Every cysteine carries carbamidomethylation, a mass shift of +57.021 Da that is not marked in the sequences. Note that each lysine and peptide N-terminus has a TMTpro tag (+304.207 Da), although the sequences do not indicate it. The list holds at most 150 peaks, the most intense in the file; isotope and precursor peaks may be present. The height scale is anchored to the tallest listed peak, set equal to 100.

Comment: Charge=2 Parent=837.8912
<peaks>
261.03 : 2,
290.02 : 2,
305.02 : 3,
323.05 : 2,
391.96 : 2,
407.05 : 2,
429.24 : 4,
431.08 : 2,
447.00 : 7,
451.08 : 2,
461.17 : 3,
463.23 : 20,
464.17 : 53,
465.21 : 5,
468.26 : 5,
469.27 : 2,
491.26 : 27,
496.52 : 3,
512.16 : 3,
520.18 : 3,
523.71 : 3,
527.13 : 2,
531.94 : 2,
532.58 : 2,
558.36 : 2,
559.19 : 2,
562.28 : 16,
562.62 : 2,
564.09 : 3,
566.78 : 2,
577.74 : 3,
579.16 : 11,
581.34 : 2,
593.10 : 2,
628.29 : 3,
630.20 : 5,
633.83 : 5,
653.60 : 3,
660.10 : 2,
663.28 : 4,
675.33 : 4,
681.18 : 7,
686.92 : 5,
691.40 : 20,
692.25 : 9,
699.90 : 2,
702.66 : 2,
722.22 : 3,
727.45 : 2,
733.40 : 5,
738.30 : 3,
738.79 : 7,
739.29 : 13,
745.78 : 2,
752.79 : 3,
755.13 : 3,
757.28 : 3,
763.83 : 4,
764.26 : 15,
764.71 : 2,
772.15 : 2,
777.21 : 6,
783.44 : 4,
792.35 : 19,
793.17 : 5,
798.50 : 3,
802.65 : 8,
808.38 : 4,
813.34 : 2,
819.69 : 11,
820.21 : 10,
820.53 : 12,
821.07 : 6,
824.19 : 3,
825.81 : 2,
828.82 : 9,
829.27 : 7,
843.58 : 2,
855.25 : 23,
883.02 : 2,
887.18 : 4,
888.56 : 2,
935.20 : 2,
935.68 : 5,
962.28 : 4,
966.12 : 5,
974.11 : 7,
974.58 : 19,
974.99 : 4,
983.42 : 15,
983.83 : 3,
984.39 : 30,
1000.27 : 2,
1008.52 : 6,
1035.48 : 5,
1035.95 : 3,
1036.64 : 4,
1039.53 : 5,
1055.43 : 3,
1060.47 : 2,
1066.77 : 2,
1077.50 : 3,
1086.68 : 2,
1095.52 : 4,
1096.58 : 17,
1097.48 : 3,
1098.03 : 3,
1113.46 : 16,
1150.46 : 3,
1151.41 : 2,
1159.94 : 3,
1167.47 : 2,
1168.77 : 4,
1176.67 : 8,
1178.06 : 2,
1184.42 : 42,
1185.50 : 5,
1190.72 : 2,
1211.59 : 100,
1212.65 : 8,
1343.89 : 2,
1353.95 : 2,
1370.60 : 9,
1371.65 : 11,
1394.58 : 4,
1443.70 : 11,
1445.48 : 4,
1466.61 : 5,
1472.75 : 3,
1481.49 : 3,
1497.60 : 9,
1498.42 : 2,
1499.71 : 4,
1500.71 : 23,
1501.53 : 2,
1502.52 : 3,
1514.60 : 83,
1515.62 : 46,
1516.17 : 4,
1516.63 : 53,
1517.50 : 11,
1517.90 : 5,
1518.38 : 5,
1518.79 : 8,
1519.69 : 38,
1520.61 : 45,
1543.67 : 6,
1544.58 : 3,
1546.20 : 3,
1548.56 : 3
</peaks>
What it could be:
- WAEEYLDCER (confident, 99%)
Elemental formula: C67[13C]7H108N16[15N]2O24S; Calculated mass: 1673.7680 Da; Intensity explained: 40%; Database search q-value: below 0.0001; Order not shown by the fragments: none
Fragment assignments:
a1 463.23
y3 464.17
y3 isotope 465.21
b1 491.26
b2 562.28
y4 579.16
a3 663.28
b3 691.40
y5 692.25
a4 792.35
b4 820.53
p-H2O 2+ 828.82
y6 855.25
b5 983.42
y7 984.39
b6 1096.58
b6 isotope 1097.48
y8 1113.46
y9-NH3 1167.47
y9 1184.42
y9 isotope 1185.50
b7 1211.59
b7 isotope 1212.65
b8 1371.65
b9 1500.71
b9 isotope 1501.53

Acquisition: Sampled organism(s): Streptomyces formicae. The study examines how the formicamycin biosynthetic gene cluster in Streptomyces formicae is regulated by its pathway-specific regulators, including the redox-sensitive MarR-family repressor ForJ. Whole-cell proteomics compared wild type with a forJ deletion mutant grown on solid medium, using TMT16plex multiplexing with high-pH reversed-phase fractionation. The sample: material: whole-cell biomass; medium: SFM agar; time: 5 days growth. Proteolytic enzyme: trypsin. Instrument: Orbitrap Eclipse, CID. MS2 resolution: low (0.5 m/z tolerance).